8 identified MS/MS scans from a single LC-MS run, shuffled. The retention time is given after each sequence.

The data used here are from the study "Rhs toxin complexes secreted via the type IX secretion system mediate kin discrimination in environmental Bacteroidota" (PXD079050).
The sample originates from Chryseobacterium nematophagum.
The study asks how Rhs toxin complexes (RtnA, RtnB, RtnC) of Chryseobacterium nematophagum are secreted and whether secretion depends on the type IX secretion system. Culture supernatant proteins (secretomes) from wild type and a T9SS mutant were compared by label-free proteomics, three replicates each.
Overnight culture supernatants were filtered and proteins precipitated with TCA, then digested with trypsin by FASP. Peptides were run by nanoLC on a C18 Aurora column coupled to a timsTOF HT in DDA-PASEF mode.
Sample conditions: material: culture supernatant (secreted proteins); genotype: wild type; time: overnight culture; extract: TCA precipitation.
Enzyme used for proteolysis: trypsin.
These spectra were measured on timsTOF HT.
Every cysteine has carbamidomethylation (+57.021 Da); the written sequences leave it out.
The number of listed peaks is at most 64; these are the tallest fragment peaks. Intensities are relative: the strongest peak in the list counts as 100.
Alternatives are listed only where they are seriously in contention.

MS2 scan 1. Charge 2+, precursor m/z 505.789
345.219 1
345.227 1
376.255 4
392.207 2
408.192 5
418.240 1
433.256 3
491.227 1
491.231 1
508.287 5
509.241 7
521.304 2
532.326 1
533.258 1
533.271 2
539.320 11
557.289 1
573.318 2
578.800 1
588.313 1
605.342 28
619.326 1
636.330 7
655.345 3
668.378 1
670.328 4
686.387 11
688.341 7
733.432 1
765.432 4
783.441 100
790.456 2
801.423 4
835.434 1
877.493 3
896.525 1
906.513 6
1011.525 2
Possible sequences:
  NLPFYTKK (prob. 0.99)
Annotation: 783.441 -> y(6), 686.387 -> y(5), 539.320 -> y(4), 509.241 -> int PFYT, 408.192 -> int PFY, 765.432 -> y(6)-H2O, 376.255 -> y(3), 521.304 -> y(4)-H2O, 896.525 -> y(7), 668.378 -> y(5)-H2O
Retention time: 27.1 min

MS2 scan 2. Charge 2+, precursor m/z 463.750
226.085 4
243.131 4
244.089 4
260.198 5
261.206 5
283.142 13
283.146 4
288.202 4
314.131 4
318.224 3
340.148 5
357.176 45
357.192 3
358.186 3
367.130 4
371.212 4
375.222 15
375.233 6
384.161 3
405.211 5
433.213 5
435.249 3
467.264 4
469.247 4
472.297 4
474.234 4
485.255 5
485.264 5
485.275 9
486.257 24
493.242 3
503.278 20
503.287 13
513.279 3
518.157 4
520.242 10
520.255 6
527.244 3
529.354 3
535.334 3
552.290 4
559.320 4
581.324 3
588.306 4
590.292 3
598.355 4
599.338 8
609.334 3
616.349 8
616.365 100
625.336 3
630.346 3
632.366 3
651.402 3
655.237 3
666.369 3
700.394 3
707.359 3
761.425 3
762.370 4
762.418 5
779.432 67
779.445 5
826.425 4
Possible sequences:
  FYLQDLK (prob. 0.99)
Annotation: 616.365 -> y(5), 779.432 -> y(6), 357.176 -> int LQD, 486.257 -> y(4)-NH3, 375.222 -> y(3), 503.287 -> y(4), 520.242 -> int YLQD, 485.275 -> y(4)-H2O, 599.338 -> y(5)-NH3, 762.418 -> y(6)-NH3, 260.198 -> y(2), 552.290 -> b(4), 598.355 -> y(5)-H2O, 762.370 -> b(6)-H2O, 283.146 -> a(2), 761.425 -> y(6)-H2O
Retention time: 36.9 min

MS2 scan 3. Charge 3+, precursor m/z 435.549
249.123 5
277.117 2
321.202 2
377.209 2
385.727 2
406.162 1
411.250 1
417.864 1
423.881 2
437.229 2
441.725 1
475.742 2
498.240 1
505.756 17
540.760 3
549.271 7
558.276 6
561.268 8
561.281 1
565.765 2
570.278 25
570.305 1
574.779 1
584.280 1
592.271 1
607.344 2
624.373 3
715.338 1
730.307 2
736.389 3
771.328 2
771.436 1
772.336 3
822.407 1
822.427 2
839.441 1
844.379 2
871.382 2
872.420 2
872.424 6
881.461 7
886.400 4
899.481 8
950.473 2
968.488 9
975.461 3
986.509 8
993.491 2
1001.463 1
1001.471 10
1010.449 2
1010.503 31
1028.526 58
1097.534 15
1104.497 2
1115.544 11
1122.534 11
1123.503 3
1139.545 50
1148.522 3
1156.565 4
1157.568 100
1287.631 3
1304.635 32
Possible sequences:
  FEEEEGRRPR (prob. 0.99)
Annotation: 1157.568 -> y(9), 1028.526 -> y(8), 1304.635 -> prec, 570.278 -> y(9)-H2O 2+, 505.756 -> y(8)-H2O 2+, 899.481 -> y(7), 249.123 -> a(2), 624.373 -> y(5)-NH3, 277.117 -> b(2), 385.727 -> y(6) 2+, 377.209 -> y(6)-NH3 2+, 321.202 -> y(5) 2+, 565.765 -> b(9) 2+, 406.162 -> b(3), 411.250 -> y(3)-NH3
Retention time: 17.0 min

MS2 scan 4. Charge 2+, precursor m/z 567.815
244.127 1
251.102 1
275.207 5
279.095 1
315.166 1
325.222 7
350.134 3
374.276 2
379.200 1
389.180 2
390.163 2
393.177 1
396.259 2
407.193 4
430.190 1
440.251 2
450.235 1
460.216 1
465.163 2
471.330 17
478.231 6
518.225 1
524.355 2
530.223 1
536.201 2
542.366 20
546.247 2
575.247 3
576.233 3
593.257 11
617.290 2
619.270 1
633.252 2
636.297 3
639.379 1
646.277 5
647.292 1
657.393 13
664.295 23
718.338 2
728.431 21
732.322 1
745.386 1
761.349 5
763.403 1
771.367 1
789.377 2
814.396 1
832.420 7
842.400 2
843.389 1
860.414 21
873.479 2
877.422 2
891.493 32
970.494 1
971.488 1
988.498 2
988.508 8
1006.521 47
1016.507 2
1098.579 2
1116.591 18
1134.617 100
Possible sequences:
  KDYADAPVKK (prob. 0.99)
Annotation: 1134.617 -> prec, 1006.521 -> y(9), 891.493 -> y(8), 664.295 -> b(6), 860.414 -> b(8), 728.431 -> y(7), 542.366 -> y(5), 471.330 -> y(4), 657.393 -> y(6), 593.257 -> b(5), 988.508 -> b(9), 325.222 -> int PVK, 832.420 -> a(8), 478.231 -> b(4), 761.349 -> b(7), 275.207 -> y(2), 646.277 -> b(6)-H2O, 407.193 -> b(3), 575.247 -> b(5)-H2O, 576.233 -> b(5)-NH3, 350.134 -> int DYA, 636.297 -> a(6), 465.163 -> int DYAD, 396.259 -> int APVK, 389.180 -> b(3)-H2O, 873.479 -> y(8)-H2O, 842.400 -> b(8)-H2O, 374.276 -> y(3), 390.163 -> b(3)-NH3, 450.235 -> a(4), 279.095 -> int DY, 971.488 -> b(9)-NH3, 244.127 -> b(2), 460.216 -> b(4)-H2O, 970.494 -> b(9)-H2O, 639.379 -> y(6)-H2O, 843.389 -> b(8)-NH3, 379.200 -> a(3), 251.102 -> int DY-CO
Retention time: 17.2 min

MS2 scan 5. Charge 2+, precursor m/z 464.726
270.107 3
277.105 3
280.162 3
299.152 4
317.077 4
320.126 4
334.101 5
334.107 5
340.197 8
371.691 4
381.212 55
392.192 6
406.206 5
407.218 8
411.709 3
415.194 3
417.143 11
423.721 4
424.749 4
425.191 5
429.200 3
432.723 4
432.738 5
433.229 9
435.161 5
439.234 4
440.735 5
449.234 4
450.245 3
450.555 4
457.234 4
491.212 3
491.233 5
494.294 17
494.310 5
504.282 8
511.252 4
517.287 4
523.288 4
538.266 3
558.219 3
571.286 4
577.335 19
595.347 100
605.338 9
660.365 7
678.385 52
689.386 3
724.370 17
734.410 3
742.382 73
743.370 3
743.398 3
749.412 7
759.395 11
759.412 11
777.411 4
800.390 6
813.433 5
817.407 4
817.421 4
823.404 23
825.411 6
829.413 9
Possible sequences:
  DAM(+15.99)TIFSK (prob. 0.99)
Annotation: 595.347 -> y(5), 742.382 -> y(6), 381.212 -> y(3), 678.385 -> y(6)-CH4SO, 577.335 -> y(5)-H2O, 724.370 -> y(6)-H2O, 494.294 -> y(4), 417.143 -> b(4)-H2O, 407.218 -> y(7) 2+, 435.161 -> b(4), 813.433 -> y(7), 334.107 -> b(3), 320.126 -> int AM(+15.99)T, 371.691 -> y(6) 2+, 270.107 -> b(3)-CH4SO
Retention time: 29.2 min

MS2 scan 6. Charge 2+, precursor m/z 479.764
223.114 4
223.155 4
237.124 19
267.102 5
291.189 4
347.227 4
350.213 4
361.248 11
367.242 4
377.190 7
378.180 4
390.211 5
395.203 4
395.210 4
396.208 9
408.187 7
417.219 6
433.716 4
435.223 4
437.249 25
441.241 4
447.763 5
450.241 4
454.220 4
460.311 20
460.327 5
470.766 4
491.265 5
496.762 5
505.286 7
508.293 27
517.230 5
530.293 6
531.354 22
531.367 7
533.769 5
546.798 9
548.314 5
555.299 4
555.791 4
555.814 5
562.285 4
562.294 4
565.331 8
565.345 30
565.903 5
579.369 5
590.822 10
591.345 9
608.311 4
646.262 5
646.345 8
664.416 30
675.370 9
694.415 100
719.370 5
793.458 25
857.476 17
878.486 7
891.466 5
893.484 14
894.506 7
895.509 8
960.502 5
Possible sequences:
  TYYAVTLK (prob. 0.99)
Annotation: 694.415 -> y(6), 531.354 -> y(5), 460.311 -> y(4), 237.124 -> a(2), 857.476 -> y(7), 361.248 -> y(3), 470.766 -> prec-H2O 2+, 435.223 -> int YAVT
Likely co-fragmented peptide: KEHLVEATNTEVKVYR (4+, m/z 479.76): 395.203 -> b(3), 437.249 -> y(3), 565.345 -> y(4), 664.416 -> y(5), 793.458 -> y(6), 894.506 -> y(7)
Retention time: 30.8 min

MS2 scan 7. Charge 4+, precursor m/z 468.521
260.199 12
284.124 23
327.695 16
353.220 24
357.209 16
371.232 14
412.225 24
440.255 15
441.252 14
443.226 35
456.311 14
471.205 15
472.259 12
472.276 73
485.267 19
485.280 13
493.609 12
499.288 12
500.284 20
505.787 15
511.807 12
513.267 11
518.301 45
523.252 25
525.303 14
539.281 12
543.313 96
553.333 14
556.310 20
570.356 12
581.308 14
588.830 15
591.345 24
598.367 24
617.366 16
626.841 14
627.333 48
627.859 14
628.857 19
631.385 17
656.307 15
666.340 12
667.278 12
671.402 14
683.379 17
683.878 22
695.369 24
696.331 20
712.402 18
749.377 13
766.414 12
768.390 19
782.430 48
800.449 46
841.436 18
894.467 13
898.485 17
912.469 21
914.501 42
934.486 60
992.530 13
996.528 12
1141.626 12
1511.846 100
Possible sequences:
  VFIKELNLNEKAPDIK (prob. 0.99)
Annotation: 1511.846 -> y(13), 543.313 -> y(5), 472.276 -> y(4), 782.430 -> y(7)-H2O, 800.449 -> y(7), 518.301 -> int FIKE, 914.501 -> y(8), 443.226 -> int NEKA, 591.345 -> y(15) 3+, 353.220 -> int IKE-H2O, 284.124 -> int APD, 683.878 -> y(12)-H2O 2+ M+1, 683.379 -> y(12)-H2O 2+, 327.695 -> y(6)-NH3 2+, 617.366 -> b(5), 357.209 -> y(3)-H2O, 505.787 -> y(9)-NH3 2+, 525.303 -> y(5)-H2O, 371.232 -> int IKE, 671.402 -> y(6), 627.859 -> y(11) 2+, 1141.626 -> y(10), 260.199 -> y(2)
Retention time: 36.3 min

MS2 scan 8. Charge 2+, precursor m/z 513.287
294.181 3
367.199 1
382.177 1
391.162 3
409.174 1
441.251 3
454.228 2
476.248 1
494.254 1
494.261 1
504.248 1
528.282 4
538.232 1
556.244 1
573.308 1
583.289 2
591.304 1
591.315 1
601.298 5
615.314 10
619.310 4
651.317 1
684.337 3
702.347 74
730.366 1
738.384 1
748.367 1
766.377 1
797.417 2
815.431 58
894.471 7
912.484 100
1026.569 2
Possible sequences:
  IPLSSSFFK (prob. 0.99)
Annotation: 912.484 -> y(8), 702.347 -> y(6), 815.431 -> y(7), 615.314 -> y(5), 894.471 -> y(8)-H2O, 528.282 -> y(4), 619.310 -> int PLSSSF, 441.251 -> y(3), 684.337 -> y(6)-H2O, 294.181 -> y(2), 797.417 -> y(7)-H2O, 409.174 -> int SSSF, 382.177 -> int SFF
Retention time: 41.9 min